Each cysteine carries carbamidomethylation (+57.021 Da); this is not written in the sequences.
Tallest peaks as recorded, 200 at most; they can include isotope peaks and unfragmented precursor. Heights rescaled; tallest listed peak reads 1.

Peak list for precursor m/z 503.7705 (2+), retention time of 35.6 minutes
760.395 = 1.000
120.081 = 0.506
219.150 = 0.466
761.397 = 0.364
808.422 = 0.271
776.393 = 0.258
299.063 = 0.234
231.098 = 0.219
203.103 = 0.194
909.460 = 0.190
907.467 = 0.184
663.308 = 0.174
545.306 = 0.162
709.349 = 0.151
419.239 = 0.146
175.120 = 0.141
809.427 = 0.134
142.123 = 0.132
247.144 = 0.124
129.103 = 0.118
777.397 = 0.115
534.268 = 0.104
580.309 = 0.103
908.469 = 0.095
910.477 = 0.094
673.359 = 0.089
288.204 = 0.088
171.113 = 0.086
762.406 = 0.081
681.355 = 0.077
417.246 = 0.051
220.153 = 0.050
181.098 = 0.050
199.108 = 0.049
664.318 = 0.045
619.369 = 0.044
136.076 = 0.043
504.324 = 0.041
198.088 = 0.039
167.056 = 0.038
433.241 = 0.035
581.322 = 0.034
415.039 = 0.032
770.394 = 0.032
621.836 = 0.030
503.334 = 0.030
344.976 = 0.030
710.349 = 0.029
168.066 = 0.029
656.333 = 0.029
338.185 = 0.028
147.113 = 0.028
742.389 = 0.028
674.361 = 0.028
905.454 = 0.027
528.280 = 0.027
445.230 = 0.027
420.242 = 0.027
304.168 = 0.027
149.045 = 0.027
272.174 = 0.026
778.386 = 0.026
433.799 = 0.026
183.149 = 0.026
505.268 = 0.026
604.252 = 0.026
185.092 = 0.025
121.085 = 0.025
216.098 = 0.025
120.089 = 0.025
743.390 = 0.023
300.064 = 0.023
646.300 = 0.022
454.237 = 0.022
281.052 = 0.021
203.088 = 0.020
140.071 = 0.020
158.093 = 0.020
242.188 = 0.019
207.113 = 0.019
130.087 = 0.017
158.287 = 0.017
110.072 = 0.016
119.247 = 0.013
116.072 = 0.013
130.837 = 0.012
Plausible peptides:
* VFSQQELR	almost certain
Formula: C44H71N13O14 | Calculated monoisotopic mass: 1005.5243 Da | Precursor error: +2.1 ppm | Explained intensity: 48% | Cleavages seen: 7 of 7 | From protein: Methionine-R-sulfoxide reductase B3 (MSRB3, Q8IXL7) | Neutral mass: 1005.526 Da | Order taken from the database: none
Peaks accounted for:
- y6, 760.395
- F immonium, 120.081
- a2, 219.150
- y6 13C, 761.397
- y7, 907.467
- y4, 545.306
- y1, 175.120
- b2, 247.144
- y7 13C, 908.469
- y5, 673.359
- y2, 288.204
- y6 13C2, 762.406
- y3, 417.246
- a2 13C, 220.153
- internal SQ-H2O, 198.088
- y5-NH3, 656.333
- y6-H2O, 742.389
- y5 13C, 674.361
- y4-NH3, 528.280
- y7-H2O++, 445.230
- F immonium 13C, 121.085
- internal SQ, 216.098
- y6-H2O 13C, 743.390
- y7++, 454.237
- y1-NH3, 158.093

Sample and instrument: organism=Homo sapiens. The spectra were recorded with HCD fragmentation.